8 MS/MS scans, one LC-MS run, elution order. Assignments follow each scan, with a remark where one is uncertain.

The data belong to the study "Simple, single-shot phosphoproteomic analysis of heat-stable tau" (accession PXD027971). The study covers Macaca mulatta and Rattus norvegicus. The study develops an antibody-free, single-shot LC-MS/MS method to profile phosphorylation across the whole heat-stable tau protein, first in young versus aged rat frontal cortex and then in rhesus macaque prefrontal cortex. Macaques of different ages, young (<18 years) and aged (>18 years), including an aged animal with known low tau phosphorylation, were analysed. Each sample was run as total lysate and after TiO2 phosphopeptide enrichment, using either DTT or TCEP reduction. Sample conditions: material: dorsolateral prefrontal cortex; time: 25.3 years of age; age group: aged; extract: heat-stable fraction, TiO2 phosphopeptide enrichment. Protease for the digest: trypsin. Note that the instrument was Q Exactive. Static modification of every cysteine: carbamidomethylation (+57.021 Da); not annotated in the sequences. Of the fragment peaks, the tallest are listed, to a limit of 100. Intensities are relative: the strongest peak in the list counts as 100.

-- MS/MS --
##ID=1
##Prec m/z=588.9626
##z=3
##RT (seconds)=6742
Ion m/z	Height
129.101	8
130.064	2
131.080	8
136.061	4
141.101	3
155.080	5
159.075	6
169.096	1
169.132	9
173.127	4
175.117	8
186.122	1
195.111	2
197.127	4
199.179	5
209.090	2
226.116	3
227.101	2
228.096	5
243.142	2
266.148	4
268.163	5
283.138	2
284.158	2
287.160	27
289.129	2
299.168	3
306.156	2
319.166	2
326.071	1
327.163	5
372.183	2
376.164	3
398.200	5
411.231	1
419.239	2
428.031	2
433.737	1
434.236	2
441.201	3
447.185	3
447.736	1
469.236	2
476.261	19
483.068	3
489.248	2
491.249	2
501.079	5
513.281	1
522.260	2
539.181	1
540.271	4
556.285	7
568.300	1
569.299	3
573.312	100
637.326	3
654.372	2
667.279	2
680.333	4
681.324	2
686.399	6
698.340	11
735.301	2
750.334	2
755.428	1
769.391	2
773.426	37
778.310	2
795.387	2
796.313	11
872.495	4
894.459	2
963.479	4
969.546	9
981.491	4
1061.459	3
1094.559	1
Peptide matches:
- SAS(ph)VNKEPVSLPGIMR (prob. 90%)
- S(ph)ASVNKEPVSLPGIMR (prob. 10%)
Mods: phosphorylation on S3 | Neutral mass: 1763.866 Da
Interpreted peaks, taking the likeliest candidate: a2 = 131.080 | PG internal = 155.080 | b2 = 159.075 | PV-CO internal = 169.132 | y1 = 175.117 | PV internal = 197.127 | EP-H2O internal = 209.090 | EP internal = 227.101 | b3-H3PO4 = 228.096 | NK internal = 243.142 | PVS-H2O internal = 266.148 | LPG internal = 268.163 | PVS internal = 284.158 | y5++ = 287.160 | y2-NH3 = 289.129 | y2 = 306.156 | b3 = 326.071 | b4-H3PO4 = 327.163 | NKE internal = 372.183 | b8-H3PO4++ = 398.200 | y3 = 419.239 | b5-H3PO4 = 441.201 | b8++ = 447.185 | b9-H3PO4++ = 447.736 | NKEP internal = 469.236 | y4 = 476.261 | b10-H3PO4++ = 491.249 | b5 = 539.181 | y5-NH3 = 556.285 | b6-H3PO4 = 569.299 | y5 = 573.312 | b6 = 667.279 | y6 = 686.399 | b7-H3PO4 = 698.340 | y7 = 773.426 | b7-H2O = 778.310 | b8-H3PO4 = 795.387 | b7 = 796.313 | y8 = 872.495 | b9-H3PO4 = 894.459 | y9 = 969.546 | b10-H3PO4 = 981.491 | b10-H2O = 1061.459

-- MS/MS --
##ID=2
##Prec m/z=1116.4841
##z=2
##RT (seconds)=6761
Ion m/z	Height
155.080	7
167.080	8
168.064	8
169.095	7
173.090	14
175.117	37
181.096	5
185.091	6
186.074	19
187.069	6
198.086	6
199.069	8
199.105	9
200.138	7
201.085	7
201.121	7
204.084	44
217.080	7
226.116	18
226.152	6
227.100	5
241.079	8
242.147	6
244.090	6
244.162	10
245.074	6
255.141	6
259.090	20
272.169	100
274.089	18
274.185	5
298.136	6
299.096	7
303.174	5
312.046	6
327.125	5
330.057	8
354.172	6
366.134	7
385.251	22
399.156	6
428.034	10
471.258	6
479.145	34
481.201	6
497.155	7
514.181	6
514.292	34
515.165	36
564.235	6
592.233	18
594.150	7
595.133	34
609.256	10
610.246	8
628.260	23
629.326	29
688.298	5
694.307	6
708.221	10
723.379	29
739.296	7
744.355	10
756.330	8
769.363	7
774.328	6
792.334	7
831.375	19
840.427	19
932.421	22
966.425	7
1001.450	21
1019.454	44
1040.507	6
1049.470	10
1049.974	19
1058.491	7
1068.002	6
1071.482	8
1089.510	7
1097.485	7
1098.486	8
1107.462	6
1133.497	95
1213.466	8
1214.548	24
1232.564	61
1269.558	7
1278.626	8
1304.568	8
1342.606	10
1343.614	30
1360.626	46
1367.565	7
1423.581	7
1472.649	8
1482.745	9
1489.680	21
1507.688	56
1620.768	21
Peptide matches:
- QSS(ph)NDLFQVNSTSDDEIPR (prob. 70%)
- QS(ph)SNDLFQVNSTSDDEIPR (prob. 20%)
Neutral mass: 2230.954 Da
Interpreted peaks, taking the likeliest candidate: y1 = 175.117 | b2-H2O = 198.086 | b2-NH3 = 199.069 | DE-CO internal = 217.080 | DE internal = 245.074 | y2-NH3 = 255.141 | y2 = 272.169 | y3 = 385.251 | b4-H3PO4 = 399.156 | b5-H3PO4 = 514.181 | y4 = 514.292 | b5-H2O = 594.150 | b5-NH3 = 595.133 | y5 = 629.326 | b6-NH3 = 708.221 | b7-H3PO4 = 774.328 | y7 = 831.375 | y8 = 932.421 | b9-H3PO4 = 1001.450 | y9 = 1019.454 | parent-H2O++ = 1107.462 | y10 = 1133.497 | b10 = 1213.466 | y11-H2O = 1214.548 | y11 = 1232.564 | y12-H2O = 1342.606 | y12 = 1360.626 | y13-H2O = 1489.680 | y13 = 1507.688 | y14 = 1620.768

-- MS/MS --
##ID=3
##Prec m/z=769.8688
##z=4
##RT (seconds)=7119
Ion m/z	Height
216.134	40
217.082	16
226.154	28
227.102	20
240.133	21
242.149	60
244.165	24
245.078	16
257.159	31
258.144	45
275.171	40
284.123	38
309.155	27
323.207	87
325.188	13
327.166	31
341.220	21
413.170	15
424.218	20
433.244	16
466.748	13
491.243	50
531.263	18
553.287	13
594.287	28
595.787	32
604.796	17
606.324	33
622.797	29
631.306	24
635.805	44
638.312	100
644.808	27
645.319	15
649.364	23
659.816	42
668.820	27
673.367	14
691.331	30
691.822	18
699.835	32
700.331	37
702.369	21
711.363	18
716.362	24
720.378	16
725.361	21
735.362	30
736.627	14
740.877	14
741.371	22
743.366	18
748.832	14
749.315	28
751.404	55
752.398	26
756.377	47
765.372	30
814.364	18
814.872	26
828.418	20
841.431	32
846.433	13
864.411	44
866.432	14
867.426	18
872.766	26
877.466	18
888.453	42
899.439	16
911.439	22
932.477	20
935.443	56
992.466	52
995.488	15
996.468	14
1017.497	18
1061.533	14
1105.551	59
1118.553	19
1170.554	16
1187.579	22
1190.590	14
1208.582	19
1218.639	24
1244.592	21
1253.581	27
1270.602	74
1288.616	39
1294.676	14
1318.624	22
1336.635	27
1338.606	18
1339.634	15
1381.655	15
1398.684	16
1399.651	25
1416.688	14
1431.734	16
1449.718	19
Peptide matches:
- ESKPPKPADEEAGIIQTS(ph)TEHIFSEQK (prob. 90%)
- ESKPPKPADEEAGIIQTST(ph)EHIFSEQK (prob. 5%)
Mods: phosphorylation on S18 | Neutral mass: 3075.446 Da
Interpreted peaks, taking the likeliest candidate: SK internal = 216.134 | b2 = 217.082 | KP internal = 226.154 | IQ internal = 242.149 | DE internal = 245.078 | y2-H2O = 257.159 | y2-NH3 = 258.144 | y2 = 275.171 | PAD internal = 284.123 | KPP internal = 323.207 | b6-H2O++ = 325.188 | b3-H2O = 327.166 | b4-H2O = 424.218 | b9-H2O++ = 466.748 | y4 = 491.243 | b10-H2O++ = 531.263 | y10-H3PO4++ = 594.287 | b11-H2O++ = 595.787 | b11++ = 604.796 | PPKPAD internal = 606.324 | b12-H2O++ = 631.306 | y5 = 638.312 | y11-H3PO4++ = 644.808 | b6-H2O = 649.364 | b13-H2O++ = 659.816 | b13++ = 668.820 | b14-H2O++ = 716.362 | b14++ = 725.361 | y12-H2O++ = 748.832 | y12-NH3++ = 749.315 | y6 = 751.404 | parent-H2O++++ = 765.372 | y13++ = 814.364 | y13++ iso1 = 814.872 | y7 = 888.453 | y24+++ = 911.439 | b9-H2O = 932.477 | y8 = 1017.497 | b10-H2O = 1061.533 | y9 = 1118.553 | y10-H3PO4 = 1187.579 | b11 = 1208.582 | y11-H3PO4 = 1288.616 | b13-H2O = 1318.624 | b13 = 1336.635 | y12-H3PO4 = 1416.688 | b14 = 1449.718

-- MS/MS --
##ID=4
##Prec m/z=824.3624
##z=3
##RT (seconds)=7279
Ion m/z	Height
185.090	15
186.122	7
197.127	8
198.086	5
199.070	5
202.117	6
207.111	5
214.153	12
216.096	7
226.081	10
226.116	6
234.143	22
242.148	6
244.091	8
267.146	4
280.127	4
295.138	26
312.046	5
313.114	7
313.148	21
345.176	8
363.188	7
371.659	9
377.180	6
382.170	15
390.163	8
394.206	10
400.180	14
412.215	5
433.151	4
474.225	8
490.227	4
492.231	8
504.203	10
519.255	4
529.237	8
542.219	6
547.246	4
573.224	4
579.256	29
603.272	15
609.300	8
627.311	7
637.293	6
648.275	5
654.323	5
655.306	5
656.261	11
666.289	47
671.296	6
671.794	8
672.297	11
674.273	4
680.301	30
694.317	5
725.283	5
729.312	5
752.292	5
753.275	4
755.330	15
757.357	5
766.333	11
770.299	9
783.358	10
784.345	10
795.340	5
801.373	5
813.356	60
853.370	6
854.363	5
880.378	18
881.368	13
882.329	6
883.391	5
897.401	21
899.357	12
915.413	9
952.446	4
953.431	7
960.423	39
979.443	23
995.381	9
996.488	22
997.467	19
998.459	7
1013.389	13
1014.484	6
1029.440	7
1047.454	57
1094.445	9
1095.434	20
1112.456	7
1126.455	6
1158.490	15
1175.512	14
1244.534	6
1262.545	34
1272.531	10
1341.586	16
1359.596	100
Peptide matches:
- QITS(ph)PYENVPSQSFFSSEESK (prob. 85%)
- QIT(ph)SPYENVPSQSFFSSEESK (prob. 10%)
Mods: phosphorylation on S4 | Neutral mass: 2470.065 Da
Interpreted peaks, taking the likeliest candidate: PS internal = 185.090 | VP internal = 197.127 | SQ-H2O internal = 198.086 | a2 = 214.153 | SQ internal = 216.096 | EN-H2O internal = 226.081 | y2 = 234.143 | b2 = 242.148 | EN internal = 244.091 | PSQ-H2O internal = 295.138 | PSQ internal = 313.148 | y3-H2O = 345.176 | y3 = 363.188 | PYE internal = 390.163 | PSQS internal = 400.180 | b4-H3PO4 = 412.215 | SSEE internal = 433.151 | y4 = 492.231 | PYEN internal = 504.203 | PSQSF internal = 547.246 | y5 = 579.256 | PYENV internal = 603.272 | y6-H2O = 648.275 | y6 = 666.289 | y12-H2O++ = 671.296 | y12-NH3++ = 671.794 | y12-NH3++ iso1 = 672.297 | y12++ = 680.301 | PSQSFF internal = 694.317 | b6-H2O = 752.292 | b6-NH3 = 753.275 | b6 = 770.299 | y7-H2O = 795.340 | b7-H3PO4 = 801.373 | y7 = 813.356 | b7-NH3 = 882.329 | b8-H3PO4 = 915.413 | y8 = 960.423 | b8-H2O = 995.381 | b8 = 1013.389 | b9-H3PO4 = 1014.484 | y9-H2O = 1029.440 | y9 = 1047.454 | b9-H2O = 1094.445 | b9-NH3 = 1095.434 | b9 = 1112.456 | y10-NH3 = 1158.490 | y10 = 1175.512 | y11-H2O = 1244.534 | y11 = 1262.545 | y12-H2O = 1341.586 | y12 = 1359.596

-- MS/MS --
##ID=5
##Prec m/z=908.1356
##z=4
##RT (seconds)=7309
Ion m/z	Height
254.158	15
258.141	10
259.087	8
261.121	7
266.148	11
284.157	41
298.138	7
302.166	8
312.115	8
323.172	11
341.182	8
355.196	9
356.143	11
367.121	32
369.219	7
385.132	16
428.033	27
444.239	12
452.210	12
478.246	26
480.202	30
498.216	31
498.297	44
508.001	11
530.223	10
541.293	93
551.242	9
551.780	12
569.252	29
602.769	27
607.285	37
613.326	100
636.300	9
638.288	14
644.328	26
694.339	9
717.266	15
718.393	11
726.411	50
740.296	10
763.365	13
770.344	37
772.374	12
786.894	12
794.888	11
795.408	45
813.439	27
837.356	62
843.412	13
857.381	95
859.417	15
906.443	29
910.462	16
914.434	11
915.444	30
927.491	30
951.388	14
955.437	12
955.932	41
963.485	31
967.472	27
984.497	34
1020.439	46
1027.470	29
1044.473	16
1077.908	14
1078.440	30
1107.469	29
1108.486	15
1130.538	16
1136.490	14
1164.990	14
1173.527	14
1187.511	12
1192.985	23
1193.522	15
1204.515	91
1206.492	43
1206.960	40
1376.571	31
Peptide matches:
- RLLDDISNGYDDS(ph)EDGGHTLGDPSYSYETTEK (prob. 65%)
- RLLDDISNGYDDSEDGGHT(ph)LGDPSYSYETTEK (prob. 20%)
Neutral mass: 3628.513 Da
Interpreted peaks, taking the likeliest candidate: y2-H2O = 258.141 | b6-NH3++ = 355.196 | y4 = 478.246 | b4 = 498.297 | y10++ = 602.769 | y5 = 607.285 | b5 = 613.326 | b6 = 726.411 | y6 = 770.344 | b7 = 813.439 | y7 = 857.381 | b8-NH3 = 910.462 | b8 = 927.491 | b9-NH3 = 967.472 | b9 = 984.497 | y8 = 1020.439 | y9 = 1107.469 | b10-NH3 = 1130.538 | y10-NH3 = 1187.511 | y22-H3PO4++ = 1192.985 | y10 = 1204.515 | y12 = 1376.571

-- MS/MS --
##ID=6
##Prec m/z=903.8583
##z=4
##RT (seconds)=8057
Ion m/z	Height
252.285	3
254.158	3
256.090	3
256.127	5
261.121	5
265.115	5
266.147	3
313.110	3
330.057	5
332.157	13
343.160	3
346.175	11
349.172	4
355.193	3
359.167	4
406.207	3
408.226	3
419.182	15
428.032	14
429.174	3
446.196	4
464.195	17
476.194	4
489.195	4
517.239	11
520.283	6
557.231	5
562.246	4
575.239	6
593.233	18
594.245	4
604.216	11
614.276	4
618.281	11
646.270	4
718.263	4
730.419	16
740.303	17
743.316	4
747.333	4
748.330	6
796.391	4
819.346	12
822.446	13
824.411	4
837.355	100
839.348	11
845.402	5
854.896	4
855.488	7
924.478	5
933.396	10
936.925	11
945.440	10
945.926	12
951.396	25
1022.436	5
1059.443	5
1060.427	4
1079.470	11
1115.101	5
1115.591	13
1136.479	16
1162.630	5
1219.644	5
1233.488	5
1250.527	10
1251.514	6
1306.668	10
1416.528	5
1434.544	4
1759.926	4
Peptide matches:
- GQPYATEWSDDES(ph)GNPFGGSEANGGANPFEDDSK (prob. 35%)
- GQPYATEWS(ph)DDESGNPFGGSEANGGANPFEDDSK (prob. 30%)
- GQPYATEWSDDESGNPFGGS(ph)EANGGANPFEDDSK (prob. 25%)
From protein: Protein kinase C and casein kinase substrate in neurons protein 1 (PACSIN1, G7MRS0) | Protein's organism: Macaca mulatta | Neutral mass: 3611.404 Da
Interpreted peaks, taking the likeliest candidate: PY internal = 261.121 | PYA internal = 332.157 | y3 = 349.172 | NPF internal = 359.167 | y7++ = 419.182 | b4-NH3 = 429.174 | b4 = 446.196 | y4 = 464.195 | y8++ = 476.194 | PFED internal = 489.195 | b5 = 517.239 | PYATE internal = 562.246 | y5-H2O = 575.239 | y5 = 593.233 | b6 = 618.281 | y6 = 740.303 | b7 = 747.333 | PYATEW internal = 748.330 | y7-H2O = 819.346 | y7 = 837.355 | b8 = 933.396 | y8 = 951.396 | y9 = 1022.436 | y10 = 1079.470 | y11 = 1136.479 | b11-NH3 = 1233.488 | y12 = 1250.527

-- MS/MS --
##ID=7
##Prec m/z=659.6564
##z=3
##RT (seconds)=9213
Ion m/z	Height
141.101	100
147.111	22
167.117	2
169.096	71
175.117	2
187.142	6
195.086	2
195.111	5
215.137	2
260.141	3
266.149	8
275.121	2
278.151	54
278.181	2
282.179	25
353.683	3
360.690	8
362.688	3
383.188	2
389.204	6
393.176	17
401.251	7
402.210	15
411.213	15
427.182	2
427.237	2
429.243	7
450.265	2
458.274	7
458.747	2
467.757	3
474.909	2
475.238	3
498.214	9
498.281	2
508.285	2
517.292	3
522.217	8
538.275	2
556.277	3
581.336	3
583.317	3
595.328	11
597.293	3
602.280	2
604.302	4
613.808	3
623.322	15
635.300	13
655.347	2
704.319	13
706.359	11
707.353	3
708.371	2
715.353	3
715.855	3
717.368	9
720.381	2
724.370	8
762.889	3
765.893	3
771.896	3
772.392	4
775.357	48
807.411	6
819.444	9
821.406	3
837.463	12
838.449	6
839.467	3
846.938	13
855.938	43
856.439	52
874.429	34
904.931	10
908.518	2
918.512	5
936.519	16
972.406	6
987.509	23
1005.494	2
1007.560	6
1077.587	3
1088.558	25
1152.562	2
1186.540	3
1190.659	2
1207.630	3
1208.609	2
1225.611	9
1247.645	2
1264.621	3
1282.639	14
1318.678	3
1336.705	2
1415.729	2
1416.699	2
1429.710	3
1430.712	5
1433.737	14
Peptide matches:
- APPALFGHTLVAS(ph)LEDMK (prob. 99%)
Mods: phosphorylation on S13 | Neutral mass: 1975.947 Da
Interpreted peaks: a2 = 141.101 | y1 = 147.111 | PP-CO internal = 167.117 | b2 = 169.096 | TL-CO internal = 187.142 | GH internal = 195.086 | PP internal = 195.111 | TL internal = 215.137 | y2-H2O = 260.141 | b3 = 266.149 | y2 = 278.151 | PAL internal = 282.179 | y3 = 393.176 | PALF internal = 429.243 | b5 = 450.265 | y4 = 522.217 | PPALFG internal = 583.317 | PALFGH internal = 623.322 | y5 = 635.300 | y6-H3PO4 = 704.319 | y13-H3PO4++ = 715.353 | y13-H3PO4++ iso1 = 715.855 | y14-H3PO4++ = 771.896 | y14-H3PO4++ iso1 = 772.392 | y7-H3PO4 = 775.357 | y15-H3PO4++ = 807.411 | y16-H3PO4++ = 855.938 | y16-H3PO4++ iso1 = 856.439 | y8-H3PO4 = 874.429 | y16++ = 904.931 | y8 = 972.406 | y9-H3PO4 = 987.509 | y10-H3PO4 = 1088.558 | y10 = 1186.540 | y11-H3PO4 = 1225.611 | y12-H3PO4 = 1282.639 | y13-H3PO4 = 1429.710 | y13-H3PO4 iso1 = 1430.712

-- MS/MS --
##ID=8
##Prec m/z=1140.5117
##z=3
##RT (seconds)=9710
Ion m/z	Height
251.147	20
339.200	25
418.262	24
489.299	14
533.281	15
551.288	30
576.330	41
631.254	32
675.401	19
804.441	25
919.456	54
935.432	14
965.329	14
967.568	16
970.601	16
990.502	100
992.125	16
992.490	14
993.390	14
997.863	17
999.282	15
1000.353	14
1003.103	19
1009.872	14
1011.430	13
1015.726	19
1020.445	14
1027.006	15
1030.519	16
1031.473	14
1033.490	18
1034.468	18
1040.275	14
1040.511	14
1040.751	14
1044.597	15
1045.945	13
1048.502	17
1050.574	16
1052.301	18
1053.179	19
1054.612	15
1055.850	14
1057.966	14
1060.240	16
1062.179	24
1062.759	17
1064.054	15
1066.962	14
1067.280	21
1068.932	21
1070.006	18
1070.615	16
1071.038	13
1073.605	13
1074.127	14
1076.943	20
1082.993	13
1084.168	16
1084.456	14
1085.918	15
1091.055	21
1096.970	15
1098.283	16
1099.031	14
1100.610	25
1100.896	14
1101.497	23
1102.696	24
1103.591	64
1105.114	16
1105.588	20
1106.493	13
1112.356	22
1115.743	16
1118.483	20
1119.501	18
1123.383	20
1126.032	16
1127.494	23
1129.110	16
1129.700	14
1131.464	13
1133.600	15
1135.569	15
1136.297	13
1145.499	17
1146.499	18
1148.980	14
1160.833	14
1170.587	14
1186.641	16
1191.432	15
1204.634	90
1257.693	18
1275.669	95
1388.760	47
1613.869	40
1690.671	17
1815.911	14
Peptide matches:
- HLS(ph)NVSS(ph)TGSIDM(ox)VDSPQLATLADEVSASLAK (prob. 15%)
- HLS(ph)NVS(ph)STGSIDM(ox)VDSPQLATLADEVSASLAK (prob. 15%)
- HLS(ph)NVSSTGS(ph)IDM(ox)VDSPQLATLADEVSASLAK (prob. 15%)
- HLS(ph)NVSST(ph)GSIDM(ox)VDSPQLATLADEVSASLAK (prob. 10%)
Neutral mass: 3418.513 Da
Interpreted peaks, taking the likeliest candidate: b2 = 251.147 | PQL internal = 339.200 | y4 = 418.262 | y5 = 489.299 | b5-H3PO4 = 533.281 | y6 = 576.330 | b5 = 631.254 | y7 = 675.401 | y8 = 804.441 | y9 = 919.456 | y10 = 990.502 | y11 = 1103.591 | b11-H3PO4 = 1145.499 | b11-H3PO4 iso1 = 1146.499 | y12 = 1204.634 | y13 = 1275.669 | y14 = 1388.760 | y16 = 1613.869 | y18 = 1815.911